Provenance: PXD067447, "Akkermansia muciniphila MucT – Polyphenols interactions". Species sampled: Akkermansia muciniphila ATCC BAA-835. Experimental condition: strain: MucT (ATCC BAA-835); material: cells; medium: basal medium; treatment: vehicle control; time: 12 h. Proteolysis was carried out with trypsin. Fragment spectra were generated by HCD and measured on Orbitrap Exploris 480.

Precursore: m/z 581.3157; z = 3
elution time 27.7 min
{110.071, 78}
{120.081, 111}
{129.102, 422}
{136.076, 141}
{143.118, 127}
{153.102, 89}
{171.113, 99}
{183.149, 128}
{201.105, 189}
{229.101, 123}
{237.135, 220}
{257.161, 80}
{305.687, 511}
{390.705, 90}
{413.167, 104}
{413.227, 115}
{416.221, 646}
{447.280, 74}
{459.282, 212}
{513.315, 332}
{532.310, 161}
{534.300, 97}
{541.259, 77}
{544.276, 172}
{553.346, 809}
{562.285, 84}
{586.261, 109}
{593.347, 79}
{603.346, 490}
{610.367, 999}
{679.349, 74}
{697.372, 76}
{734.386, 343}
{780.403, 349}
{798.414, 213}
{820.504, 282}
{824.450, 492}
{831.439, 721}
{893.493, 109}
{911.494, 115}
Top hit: VHPISYTLPMASAQVK - 99%
Modifications: none; Elemental formula: C79H128N20O22S; Theoretical neutral mass: 1740.9233 Da; Precursor error: +1.1 ppm; From protein: 3-phosphoshikimate 1-carboxyvinyltransferase (aroA, B2UN97); Residues: 162-177; Protein's organism: Akkermansia muciniphila; Precursor neutral mass: 1740.925 Da
Interpreted peaks:
110.071 imm. H
129.102 y1-H2O
136.076 imm. Y
201.105 int. PM-CO
229.101 int. PM
237.135 b2
390.705 b7-H2O^2
416.221 y8^2
532.310 y5
534.300 b5
562.285 int. PISYT
586.261 int. PMASAQ
603.346 y6
679.349 b6-H2O
697.372 b6
734.386 y7
780.403 b7-H2O
798.414 b7
831.439 y8
893.493 b8-H2O
911.494 b8
Further peaks fit a co-eluting peptide: GLLKPGEEPPLPPGAIR (3+, m/z 581.01): b2 171.113, y5 513.315, y6 610.367, y8 820.504, b8 824.450